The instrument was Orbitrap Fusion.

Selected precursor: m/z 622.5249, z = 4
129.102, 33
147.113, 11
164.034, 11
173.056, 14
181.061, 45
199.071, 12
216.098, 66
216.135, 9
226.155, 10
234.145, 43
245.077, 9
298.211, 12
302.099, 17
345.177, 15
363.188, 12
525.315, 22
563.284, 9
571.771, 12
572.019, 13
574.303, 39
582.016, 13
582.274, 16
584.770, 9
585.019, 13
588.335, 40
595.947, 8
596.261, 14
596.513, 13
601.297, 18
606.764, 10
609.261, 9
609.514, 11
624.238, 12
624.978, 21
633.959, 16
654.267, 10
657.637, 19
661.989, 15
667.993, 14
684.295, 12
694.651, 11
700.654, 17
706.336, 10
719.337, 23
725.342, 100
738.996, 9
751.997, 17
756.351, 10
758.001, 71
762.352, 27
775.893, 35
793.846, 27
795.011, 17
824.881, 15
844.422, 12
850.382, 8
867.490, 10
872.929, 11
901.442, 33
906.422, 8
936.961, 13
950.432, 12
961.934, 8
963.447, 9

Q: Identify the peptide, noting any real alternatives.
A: SQGDEAGGHGEDRPEPLS[+79.9663]PKESK
Estimated probability: 99%
Also possible: none

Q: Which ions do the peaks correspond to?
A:
y1	147.113
y2	234.145
y3	363.188
y5	588.335
y14^2+	824.881
y15^3+	595.947
y17^2+	950.432
y17^3+	633.959
y18^3+	657.637
y19^3+	700.654
y20^3+	738.996
y21^3+	758.001
b2	216.098
y1-H2O	129.102
y2-H2O	216.135
y3-H2O	345.177
y8-H3PO4	867.490
y14-H3PO4^2+	775.893
y15-H3PO4^2+	844.422
y16-H3PO4^2+	872.929
y17-H3PO4^2+	901.442
y18-H3PO4^2+	936.961
b2-NH3	199.071
GD internal	173.056
PK internal	226.155
DE internal	245.077
GDE internal	302.099

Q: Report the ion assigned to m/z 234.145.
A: The peak at m/z 234.145 is y2: the last 2 residues (SK), charge 1+.

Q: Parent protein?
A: Opioid growth factor receptor (OGFR, Q9NZT2), residues 361 to 383.

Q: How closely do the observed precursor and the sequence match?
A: Referenced to the computed m/z of 622.5250, the error is -0.2 ppm.

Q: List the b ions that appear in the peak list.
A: b2.